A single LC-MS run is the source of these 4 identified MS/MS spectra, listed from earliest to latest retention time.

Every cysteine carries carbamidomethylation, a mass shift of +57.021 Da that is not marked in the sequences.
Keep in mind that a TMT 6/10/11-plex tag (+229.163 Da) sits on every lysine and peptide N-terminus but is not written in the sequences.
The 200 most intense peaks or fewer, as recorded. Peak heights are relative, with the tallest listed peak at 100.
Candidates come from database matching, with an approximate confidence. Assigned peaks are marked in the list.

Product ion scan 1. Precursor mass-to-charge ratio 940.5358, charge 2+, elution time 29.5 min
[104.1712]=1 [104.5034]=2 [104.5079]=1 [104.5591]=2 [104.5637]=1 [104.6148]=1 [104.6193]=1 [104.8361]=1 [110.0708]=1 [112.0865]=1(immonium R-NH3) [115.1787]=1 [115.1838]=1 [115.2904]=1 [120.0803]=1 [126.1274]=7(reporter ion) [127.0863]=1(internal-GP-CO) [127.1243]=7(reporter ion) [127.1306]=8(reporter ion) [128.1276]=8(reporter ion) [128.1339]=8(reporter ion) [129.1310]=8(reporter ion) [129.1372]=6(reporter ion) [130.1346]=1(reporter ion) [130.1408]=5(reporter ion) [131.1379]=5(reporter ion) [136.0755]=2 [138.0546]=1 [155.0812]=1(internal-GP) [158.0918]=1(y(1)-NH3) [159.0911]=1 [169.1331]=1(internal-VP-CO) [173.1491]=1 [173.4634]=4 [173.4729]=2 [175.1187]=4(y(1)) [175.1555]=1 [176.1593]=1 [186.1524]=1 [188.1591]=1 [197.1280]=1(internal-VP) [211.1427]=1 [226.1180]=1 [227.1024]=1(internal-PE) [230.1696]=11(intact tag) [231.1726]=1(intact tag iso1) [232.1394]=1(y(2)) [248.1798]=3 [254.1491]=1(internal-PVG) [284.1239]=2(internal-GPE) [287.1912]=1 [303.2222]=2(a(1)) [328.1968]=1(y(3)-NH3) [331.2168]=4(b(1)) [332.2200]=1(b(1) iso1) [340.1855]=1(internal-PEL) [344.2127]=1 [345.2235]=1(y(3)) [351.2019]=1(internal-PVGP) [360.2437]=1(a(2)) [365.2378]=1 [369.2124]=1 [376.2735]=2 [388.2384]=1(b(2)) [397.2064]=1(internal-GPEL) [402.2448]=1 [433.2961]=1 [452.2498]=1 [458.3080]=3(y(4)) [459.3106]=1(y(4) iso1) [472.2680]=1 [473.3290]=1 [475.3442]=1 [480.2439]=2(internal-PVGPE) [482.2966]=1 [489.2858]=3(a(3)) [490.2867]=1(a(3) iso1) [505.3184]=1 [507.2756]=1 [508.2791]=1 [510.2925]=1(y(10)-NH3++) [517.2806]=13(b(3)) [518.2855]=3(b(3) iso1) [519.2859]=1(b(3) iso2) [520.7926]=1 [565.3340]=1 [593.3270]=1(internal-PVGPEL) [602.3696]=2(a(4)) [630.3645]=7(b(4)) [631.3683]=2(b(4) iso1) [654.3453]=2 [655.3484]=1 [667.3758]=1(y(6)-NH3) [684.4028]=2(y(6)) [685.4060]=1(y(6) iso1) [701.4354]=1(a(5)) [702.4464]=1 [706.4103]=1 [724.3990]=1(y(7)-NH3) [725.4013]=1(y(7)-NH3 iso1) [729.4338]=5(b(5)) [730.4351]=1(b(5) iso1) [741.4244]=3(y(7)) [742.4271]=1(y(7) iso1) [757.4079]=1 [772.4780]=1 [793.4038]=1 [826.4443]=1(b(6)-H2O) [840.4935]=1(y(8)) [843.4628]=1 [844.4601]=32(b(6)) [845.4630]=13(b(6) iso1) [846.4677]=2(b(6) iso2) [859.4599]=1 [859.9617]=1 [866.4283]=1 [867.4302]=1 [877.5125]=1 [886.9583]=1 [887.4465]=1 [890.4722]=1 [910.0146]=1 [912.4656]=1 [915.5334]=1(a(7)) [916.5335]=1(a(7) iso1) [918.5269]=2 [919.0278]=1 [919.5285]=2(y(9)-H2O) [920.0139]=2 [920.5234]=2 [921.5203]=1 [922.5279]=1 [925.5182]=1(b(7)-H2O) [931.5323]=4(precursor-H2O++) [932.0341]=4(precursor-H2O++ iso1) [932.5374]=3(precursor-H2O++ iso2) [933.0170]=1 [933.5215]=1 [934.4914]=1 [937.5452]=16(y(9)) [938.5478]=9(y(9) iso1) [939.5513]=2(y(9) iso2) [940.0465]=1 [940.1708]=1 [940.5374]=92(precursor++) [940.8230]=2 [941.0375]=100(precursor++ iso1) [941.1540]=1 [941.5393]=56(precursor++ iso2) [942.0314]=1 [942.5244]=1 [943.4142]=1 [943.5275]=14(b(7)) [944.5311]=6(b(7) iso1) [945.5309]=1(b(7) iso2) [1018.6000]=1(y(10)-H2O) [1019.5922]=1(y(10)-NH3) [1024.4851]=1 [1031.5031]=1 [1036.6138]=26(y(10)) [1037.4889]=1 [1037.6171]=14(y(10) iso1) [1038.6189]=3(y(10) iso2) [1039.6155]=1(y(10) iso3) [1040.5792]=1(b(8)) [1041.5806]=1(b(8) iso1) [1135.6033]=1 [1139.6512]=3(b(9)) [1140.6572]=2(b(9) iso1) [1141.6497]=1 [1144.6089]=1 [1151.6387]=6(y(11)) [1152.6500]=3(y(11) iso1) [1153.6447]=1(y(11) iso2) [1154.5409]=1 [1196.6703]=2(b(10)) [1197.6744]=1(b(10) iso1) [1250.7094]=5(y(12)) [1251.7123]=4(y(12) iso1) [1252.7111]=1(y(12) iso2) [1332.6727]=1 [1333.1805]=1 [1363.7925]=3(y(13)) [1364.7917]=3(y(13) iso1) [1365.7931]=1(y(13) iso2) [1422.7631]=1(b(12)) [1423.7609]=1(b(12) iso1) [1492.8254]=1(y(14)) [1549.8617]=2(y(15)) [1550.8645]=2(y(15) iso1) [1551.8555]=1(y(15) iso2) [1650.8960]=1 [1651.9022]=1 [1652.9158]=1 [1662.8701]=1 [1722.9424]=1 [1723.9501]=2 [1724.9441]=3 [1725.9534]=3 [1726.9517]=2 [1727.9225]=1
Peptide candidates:
1. TGEIVDVPVGPELLGR (prob. 99%)
Taxon: Chaetomium thermophilum
Order not fixed by the main ion series: P11-E12

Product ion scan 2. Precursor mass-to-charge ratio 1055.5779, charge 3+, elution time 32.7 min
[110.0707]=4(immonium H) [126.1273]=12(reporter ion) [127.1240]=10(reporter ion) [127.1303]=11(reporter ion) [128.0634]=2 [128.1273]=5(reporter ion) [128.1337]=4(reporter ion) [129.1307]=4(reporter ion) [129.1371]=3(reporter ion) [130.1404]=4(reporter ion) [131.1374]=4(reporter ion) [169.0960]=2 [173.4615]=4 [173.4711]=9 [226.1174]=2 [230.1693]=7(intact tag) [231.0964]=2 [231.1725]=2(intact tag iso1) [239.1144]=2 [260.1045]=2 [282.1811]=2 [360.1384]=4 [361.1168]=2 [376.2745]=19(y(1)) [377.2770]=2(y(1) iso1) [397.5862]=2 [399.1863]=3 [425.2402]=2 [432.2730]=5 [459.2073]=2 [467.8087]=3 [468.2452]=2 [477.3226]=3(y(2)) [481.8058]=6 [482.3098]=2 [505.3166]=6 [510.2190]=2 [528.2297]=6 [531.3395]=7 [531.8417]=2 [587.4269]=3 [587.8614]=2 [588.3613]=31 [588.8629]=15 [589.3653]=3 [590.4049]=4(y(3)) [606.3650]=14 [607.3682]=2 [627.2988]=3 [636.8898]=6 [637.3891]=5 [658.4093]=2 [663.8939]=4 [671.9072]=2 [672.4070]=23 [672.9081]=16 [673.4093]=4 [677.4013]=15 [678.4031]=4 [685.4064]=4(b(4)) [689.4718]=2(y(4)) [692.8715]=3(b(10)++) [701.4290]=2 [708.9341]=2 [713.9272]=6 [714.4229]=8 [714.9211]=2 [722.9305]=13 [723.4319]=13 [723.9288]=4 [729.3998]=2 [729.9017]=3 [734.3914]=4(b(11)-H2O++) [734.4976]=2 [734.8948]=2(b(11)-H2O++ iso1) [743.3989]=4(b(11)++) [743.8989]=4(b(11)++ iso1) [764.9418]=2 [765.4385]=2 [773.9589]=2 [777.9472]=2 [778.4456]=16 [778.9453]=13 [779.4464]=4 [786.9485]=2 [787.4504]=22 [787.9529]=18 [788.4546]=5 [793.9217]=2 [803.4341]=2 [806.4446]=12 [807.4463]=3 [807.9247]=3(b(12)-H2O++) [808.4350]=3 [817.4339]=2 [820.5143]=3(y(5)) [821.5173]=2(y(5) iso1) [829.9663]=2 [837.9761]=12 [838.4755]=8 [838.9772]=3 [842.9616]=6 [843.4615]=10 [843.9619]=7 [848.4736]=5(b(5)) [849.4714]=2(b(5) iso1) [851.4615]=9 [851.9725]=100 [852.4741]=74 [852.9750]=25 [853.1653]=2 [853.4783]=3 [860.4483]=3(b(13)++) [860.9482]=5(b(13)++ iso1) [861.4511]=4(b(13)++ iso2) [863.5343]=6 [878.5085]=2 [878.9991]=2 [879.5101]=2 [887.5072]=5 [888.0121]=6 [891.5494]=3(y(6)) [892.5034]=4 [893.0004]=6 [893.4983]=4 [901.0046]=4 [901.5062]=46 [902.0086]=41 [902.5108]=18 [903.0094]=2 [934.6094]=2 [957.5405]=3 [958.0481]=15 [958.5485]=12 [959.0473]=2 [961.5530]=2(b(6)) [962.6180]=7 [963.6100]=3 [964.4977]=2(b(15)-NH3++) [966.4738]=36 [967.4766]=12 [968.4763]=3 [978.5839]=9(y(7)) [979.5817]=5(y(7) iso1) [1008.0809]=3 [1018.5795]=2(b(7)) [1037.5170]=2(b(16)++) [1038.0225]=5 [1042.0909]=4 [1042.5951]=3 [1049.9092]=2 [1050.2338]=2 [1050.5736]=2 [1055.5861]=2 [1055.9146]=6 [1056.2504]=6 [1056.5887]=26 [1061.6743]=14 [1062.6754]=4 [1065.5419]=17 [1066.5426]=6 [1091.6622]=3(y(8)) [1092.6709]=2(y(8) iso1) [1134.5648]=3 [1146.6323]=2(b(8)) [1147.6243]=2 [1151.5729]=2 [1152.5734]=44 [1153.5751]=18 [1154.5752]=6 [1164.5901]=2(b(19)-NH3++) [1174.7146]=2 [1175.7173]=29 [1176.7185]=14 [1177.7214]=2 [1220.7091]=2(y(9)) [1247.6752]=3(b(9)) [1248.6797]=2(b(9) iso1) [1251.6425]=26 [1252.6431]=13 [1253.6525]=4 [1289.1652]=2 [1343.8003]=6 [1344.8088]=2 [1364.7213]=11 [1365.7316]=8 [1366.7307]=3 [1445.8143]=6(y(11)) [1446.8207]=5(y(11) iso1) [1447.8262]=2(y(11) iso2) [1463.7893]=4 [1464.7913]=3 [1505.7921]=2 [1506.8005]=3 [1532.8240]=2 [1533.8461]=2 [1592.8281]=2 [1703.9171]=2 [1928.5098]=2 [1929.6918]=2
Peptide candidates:
1. VEVQYLGQTHTFSPQEISAMVLTK (prob. 90%)
Taxon: Chaetomium thermophilum
Order not fixed by the main ion series: V1-Q4, F12-S13, P14-Q15

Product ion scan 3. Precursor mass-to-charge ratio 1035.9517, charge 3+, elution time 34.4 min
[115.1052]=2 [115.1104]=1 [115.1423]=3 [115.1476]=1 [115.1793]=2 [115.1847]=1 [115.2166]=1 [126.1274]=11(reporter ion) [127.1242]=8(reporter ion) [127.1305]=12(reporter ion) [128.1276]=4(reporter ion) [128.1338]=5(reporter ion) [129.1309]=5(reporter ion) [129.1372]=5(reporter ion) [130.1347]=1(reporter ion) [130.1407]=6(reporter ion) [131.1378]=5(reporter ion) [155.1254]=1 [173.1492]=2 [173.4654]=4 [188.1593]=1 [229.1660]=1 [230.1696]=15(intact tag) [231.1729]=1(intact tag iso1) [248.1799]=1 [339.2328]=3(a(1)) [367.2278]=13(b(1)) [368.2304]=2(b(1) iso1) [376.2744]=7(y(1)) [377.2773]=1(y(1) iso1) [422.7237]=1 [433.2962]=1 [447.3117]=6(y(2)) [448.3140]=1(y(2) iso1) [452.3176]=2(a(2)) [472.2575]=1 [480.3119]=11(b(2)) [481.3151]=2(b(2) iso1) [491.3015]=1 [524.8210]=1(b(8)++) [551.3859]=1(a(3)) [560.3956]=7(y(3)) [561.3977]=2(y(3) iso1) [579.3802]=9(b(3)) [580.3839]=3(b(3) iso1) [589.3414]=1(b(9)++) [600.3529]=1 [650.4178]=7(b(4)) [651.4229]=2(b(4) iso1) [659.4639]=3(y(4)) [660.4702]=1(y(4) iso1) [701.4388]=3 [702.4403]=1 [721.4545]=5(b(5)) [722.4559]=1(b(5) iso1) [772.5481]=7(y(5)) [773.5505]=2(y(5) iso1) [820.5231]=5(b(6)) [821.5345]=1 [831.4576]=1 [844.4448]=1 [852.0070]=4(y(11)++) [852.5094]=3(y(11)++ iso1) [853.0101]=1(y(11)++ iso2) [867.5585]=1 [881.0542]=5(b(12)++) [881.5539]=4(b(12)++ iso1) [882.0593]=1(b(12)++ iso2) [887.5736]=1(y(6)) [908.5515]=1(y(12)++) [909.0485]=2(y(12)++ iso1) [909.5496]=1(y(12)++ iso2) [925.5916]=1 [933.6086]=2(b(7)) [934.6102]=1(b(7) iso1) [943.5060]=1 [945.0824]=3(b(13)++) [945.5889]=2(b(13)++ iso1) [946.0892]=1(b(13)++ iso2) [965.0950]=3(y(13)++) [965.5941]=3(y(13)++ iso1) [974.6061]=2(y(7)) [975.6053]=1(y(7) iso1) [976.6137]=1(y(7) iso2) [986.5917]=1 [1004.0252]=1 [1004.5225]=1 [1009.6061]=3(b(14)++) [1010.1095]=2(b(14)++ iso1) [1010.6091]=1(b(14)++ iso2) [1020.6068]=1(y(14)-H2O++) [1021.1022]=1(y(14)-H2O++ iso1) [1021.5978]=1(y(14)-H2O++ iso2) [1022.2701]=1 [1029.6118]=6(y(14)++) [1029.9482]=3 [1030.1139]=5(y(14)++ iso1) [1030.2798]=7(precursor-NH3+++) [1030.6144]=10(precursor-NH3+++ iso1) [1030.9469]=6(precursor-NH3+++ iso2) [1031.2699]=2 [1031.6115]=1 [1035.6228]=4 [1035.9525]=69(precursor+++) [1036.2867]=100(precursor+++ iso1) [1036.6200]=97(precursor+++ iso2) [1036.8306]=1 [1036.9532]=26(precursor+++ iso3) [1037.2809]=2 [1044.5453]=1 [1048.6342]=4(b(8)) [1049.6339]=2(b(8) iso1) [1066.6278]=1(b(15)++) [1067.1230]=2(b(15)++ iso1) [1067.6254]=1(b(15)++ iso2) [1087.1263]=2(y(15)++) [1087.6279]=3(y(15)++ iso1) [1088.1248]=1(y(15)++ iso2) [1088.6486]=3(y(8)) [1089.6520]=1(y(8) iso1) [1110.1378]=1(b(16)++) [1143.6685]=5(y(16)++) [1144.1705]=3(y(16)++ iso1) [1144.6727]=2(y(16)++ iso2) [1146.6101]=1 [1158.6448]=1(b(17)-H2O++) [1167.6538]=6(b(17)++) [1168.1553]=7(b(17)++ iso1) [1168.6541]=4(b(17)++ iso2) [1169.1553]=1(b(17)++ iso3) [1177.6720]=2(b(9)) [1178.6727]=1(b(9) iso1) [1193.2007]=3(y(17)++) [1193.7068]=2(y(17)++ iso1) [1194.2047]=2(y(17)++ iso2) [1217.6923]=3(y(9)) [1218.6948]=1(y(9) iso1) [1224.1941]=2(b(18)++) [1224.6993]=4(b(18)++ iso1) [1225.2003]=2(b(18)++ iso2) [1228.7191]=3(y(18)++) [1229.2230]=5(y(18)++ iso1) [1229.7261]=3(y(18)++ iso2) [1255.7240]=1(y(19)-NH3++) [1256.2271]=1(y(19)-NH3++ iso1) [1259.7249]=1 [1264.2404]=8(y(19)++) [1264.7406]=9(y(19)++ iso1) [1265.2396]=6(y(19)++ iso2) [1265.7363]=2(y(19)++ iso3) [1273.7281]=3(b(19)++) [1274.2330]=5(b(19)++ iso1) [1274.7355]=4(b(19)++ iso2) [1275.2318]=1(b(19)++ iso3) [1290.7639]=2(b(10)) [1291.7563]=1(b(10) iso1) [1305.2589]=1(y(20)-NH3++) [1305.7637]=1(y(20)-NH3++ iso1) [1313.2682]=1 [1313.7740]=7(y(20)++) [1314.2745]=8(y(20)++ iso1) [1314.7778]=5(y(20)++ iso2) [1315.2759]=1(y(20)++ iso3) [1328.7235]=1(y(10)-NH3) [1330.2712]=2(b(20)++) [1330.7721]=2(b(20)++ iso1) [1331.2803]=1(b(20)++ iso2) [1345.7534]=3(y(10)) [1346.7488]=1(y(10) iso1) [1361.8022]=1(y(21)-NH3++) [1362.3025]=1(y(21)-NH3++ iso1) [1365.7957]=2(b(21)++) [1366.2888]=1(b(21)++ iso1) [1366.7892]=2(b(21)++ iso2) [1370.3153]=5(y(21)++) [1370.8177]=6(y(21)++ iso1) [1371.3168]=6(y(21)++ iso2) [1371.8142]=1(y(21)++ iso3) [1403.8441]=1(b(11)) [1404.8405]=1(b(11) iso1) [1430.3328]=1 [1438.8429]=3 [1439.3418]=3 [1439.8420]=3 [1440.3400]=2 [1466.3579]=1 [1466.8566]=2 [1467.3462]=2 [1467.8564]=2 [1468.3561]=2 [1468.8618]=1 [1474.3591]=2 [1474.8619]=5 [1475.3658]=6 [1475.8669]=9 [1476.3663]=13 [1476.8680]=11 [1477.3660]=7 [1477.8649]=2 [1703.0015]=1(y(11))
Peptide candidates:
1. HLVAAVLDELLKQENSDLVLAK (prob. 99%)
Taxon: Chaetomium thermophilum
Order not fixed by the main ion series: none

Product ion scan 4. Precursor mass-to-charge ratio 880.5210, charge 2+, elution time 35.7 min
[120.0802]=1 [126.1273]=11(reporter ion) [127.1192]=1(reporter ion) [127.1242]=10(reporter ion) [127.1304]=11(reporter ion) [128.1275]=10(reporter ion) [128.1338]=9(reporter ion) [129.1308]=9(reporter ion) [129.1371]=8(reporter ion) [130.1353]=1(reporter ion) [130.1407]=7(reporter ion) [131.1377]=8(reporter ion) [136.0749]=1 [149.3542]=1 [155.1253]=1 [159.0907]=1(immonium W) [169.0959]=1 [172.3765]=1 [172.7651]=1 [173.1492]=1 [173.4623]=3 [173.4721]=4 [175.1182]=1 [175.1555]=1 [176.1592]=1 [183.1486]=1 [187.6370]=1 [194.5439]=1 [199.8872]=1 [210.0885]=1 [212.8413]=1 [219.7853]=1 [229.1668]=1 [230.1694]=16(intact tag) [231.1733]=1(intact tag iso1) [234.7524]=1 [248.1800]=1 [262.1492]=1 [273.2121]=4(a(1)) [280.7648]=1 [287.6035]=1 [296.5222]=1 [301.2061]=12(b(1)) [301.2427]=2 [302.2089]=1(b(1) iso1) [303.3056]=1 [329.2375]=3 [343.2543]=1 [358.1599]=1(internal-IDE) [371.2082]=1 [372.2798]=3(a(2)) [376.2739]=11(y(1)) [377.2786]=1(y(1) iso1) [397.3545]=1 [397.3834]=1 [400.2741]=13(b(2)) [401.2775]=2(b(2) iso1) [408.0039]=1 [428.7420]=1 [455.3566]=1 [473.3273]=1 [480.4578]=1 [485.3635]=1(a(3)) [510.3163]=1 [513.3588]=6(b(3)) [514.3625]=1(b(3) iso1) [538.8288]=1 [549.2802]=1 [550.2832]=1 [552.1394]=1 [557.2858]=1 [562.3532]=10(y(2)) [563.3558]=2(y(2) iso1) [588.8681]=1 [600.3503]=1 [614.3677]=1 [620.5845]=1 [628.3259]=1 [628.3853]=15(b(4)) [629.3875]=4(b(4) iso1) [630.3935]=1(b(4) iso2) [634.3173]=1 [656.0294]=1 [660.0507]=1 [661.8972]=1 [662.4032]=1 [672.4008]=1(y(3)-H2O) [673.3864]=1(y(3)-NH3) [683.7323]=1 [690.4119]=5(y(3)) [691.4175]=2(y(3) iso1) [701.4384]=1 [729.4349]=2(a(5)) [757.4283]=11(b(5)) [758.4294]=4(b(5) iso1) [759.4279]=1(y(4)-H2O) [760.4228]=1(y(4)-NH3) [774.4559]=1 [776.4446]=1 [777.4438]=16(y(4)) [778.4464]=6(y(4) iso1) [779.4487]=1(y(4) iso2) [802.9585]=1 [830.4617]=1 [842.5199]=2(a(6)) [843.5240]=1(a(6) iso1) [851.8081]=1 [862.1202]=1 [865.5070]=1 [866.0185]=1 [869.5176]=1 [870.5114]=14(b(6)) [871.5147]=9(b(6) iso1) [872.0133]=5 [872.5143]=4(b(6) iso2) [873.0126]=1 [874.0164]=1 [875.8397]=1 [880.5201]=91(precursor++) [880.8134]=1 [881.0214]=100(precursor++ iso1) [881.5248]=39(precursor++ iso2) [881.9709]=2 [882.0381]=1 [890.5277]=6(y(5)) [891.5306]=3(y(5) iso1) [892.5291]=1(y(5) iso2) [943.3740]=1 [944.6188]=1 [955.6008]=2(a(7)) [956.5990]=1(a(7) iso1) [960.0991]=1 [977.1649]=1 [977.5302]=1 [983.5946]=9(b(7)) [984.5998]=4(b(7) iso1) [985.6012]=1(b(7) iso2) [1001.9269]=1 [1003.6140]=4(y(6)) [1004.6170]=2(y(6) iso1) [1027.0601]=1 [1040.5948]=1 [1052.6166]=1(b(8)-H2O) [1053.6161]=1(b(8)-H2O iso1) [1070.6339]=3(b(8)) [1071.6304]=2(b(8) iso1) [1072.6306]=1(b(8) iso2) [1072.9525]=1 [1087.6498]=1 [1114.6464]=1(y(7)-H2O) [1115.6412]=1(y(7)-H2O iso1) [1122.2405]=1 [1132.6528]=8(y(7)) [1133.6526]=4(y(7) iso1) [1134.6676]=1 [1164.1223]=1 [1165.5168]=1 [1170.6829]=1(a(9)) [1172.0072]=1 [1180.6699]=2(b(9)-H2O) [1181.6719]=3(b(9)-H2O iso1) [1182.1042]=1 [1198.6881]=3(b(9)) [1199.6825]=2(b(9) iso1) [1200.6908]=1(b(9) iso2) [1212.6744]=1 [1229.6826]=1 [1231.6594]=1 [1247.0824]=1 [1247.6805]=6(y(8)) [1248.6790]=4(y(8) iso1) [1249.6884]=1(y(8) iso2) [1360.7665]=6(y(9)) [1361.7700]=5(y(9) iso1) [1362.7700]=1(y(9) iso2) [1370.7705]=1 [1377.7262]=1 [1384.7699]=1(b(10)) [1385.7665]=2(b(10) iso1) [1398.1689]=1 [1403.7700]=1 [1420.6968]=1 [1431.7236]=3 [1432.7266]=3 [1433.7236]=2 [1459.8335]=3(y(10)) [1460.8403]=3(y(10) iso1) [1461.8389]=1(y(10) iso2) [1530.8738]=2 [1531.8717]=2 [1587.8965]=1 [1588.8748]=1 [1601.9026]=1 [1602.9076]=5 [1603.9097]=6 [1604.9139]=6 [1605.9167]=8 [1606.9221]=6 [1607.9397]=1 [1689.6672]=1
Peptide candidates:
1. AVIDELISQWK (prob. 99%)
Taxon: Chaetomium thermophilum
Order not fixed by the main ion series: none

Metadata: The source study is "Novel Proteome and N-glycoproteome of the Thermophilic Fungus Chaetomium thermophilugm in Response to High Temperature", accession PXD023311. Sample organism: Thermochaetoides thermophila. Conditions of this sample: strain: CGMCC 3.17990; material: mycelium; medium: CCM medium; time: 3 days growth; temperature: 30, 50 and 55 °C mixed in one TMT set; fraction: 16. The proteins had been digested by trypsin. Acquisition details: instrument Q Exactive Plus, fragmentation HCD.